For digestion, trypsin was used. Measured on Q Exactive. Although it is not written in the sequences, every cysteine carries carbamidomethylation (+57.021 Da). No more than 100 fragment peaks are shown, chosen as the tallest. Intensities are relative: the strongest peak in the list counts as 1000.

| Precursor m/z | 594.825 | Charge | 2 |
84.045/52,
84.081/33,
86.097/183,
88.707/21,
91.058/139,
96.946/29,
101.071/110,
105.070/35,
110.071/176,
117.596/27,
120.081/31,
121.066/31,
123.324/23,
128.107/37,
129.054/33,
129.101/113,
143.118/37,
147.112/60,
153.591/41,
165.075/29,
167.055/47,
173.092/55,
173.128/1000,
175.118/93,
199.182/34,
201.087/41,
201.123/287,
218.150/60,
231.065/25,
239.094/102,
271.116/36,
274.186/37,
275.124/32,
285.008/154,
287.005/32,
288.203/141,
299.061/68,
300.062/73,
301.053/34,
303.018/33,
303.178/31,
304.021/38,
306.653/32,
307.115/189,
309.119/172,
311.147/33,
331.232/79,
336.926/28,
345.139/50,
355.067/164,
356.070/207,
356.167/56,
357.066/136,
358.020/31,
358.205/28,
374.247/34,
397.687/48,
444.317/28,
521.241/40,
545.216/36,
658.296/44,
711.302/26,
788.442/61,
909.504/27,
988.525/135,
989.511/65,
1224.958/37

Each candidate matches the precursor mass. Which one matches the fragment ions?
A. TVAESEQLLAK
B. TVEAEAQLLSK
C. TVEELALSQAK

A, namely TVAESEQLLAK. A count of matched b and y ions gives 7 for A, 4 for B and 4 for C.

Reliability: 99%
Marked peaks:
* 147.112 = y1
* 218.150 = y2
* 331.232 = y3
* 444.317 = y4
* 788.442 = y7
* 988.525 = y9
* 201.123 = b2
* 129.101 = y1-H2O
* 173.128 = a2
* 345.139 = int SEQ
* 84.045 = imm(E-H2O)
* 84.081 = imm(K-NH3)
* 86.097 = imm(L/I)
* 101.071 = imm(Q)